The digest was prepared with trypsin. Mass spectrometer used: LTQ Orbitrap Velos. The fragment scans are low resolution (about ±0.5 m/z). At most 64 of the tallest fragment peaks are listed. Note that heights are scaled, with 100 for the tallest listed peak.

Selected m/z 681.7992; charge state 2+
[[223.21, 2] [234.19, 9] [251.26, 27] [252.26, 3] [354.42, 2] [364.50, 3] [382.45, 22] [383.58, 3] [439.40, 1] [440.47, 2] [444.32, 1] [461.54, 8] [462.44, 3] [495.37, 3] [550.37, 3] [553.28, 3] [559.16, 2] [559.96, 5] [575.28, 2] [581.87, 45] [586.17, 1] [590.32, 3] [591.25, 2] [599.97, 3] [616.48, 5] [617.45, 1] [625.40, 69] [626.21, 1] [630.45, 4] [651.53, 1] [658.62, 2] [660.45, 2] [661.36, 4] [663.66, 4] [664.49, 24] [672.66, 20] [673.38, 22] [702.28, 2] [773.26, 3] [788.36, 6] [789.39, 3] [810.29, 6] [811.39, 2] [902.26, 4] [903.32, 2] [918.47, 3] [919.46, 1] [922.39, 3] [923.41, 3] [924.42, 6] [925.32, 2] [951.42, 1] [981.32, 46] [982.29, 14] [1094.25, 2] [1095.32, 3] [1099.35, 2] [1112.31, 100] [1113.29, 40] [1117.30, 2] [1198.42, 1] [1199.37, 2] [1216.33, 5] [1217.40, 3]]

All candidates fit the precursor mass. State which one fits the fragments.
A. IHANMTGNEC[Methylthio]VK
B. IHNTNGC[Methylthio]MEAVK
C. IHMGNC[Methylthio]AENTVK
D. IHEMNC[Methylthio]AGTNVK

Option C, IHMGNC[Methylthio]AENTVK.

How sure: 0.99
Fragment assignments: 223.21 a2+, 234.19 b2-NH3+, 251.26 b2+, 382.45 b3+, 383.58 b3+ isotope, 461.54 y4+, 462.44 y4+ isotope, 553.28 b5+, 590.32 y5+, 625.40 y11++, 661.36 y6+, 672.66 parent-H2O++, 702.28 b6+, 773.26 b7+, 810.29 y7+, 811.39 y7+ isotope, 902.26 b8+, 903.32 b8+ isotope, 924.42 y8+, 925.32 y8+ isotope, 981.32 y9+, 982.29 y9+ isotope, 1095.32 y10-NH3+, 1112.31 y10+, 1113.29 y10+ isotope, 1117.30 b10+, 1216.33 b11+, 1217.40 b11+ isotope